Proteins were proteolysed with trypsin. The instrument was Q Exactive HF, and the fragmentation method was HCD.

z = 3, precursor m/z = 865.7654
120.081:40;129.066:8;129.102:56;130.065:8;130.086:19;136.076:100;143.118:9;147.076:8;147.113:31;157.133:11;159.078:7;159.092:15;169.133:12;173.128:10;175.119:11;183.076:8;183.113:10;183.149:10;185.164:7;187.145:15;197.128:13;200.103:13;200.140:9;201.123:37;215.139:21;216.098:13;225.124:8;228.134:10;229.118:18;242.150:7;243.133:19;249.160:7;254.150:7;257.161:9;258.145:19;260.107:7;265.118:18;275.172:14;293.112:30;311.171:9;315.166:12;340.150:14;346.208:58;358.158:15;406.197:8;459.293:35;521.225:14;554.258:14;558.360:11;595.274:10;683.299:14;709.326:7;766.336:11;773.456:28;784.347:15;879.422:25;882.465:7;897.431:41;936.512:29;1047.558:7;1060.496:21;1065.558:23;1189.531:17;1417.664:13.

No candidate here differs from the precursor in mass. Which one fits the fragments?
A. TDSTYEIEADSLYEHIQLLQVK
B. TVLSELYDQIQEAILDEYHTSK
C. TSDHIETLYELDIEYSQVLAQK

C
Ion matches (b and y): 1 for A, 2 for B and 16 for C.

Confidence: high
Matched peaks: {"136.076": "imm. Y", "346.208": "y3", "129.102": "y1-H2O", "897.431": "b8", "201.123": "LD-CO internal", "459.293": "y4", "147.113": "y1", "293.112": "YE internal", "936.512": "y8", "773.456": "y7", "879.422": "b8-H2O", "1065.558": "y9", "1060.496": "b9", "215.139": "TL internal", "243.133": "IE internal", "130.086": "y1-NH3", "258.145": "y2-NH3", "229.118": "LD internal", "265.118": "YE-CO internal", "1189.531": "b10", "187.145": "TL-CO internal", "784.347": "b7", "521.225": "YELD internal", "554.258": "b5", "683.299": "b6", "275.172": "y2", "197.128": "TL-H2O internal", "200.103": "AQ internal", "216.098": "SQ internal", "315.166": "SQV internal", "558.360": "y5", "766.336": "b7-H2O", "595.274": "b10^2+", "228.134": "QV internal", "257.161": "y2-H2O", "200.140": "QV-CO internal", "406.197": "LYE internal", "225.124": "IE-H2O internal", "709.326": "b12^2+"}